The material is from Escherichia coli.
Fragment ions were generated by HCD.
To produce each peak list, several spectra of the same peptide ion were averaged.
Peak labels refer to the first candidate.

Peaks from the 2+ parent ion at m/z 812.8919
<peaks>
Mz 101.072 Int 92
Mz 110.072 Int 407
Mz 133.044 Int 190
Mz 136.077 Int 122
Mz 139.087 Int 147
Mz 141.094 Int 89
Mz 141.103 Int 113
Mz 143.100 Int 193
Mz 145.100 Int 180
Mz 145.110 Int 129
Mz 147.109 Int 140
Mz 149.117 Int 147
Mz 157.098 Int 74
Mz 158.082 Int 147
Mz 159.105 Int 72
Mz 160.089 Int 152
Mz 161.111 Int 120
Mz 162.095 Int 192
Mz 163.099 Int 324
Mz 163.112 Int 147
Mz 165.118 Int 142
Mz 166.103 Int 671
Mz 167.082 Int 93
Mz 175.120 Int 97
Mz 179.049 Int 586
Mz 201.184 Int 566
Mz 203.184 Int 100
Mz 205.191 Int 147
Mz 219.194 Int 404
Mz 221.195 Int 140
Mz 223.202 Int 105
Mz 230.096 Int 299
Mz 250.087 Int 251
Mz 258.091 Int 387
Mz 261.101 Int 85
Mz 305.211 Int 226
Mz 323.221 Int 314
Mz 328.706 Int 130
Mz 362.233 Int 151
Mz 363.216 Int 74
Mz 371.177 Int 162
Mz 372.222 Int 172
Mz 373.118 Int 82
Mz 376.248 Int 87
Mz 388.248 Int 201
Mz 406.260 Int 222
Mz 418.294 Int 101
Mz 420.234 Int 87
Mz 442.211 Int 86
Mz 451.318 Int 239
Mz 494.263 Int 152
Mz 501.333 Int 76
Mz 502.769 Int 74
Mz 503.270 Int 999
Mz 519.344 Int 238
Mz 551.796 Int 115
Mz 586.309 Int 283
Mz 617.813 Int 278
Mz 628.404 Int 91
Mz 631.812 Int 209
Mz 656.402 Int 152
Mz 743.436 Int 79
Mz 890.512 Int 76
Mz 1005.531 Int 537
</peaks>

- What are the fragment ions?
  y1 179.05
y2 250.09
b1 406.26
b2 519.34
b3 656.40
b4 743.44
b5 890.51
b6 1005.53
b6++ 503.27
b7++ 551.80
b8++ 631.81
b2-H2O 501.33
b6-H2O++ 494.26
a3 628.40
internal PC(cam)L 371.18
internal DPC(cam) 373.12
internal PC(cam)LA 442.21
immonium H 110.07
immonium C(cam) 133.04
whole tag 305.21

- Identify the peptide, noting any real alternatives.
  1) (itraq8)-TLHSFDPC(cam)LAC(cam), probability 0.99

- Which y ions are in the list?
  y1 and y2.

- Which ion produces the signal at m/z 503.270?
  Assignment for m/z 503.270: b6++, i.e. the first 6 residues (TLHSFD), charge 2+.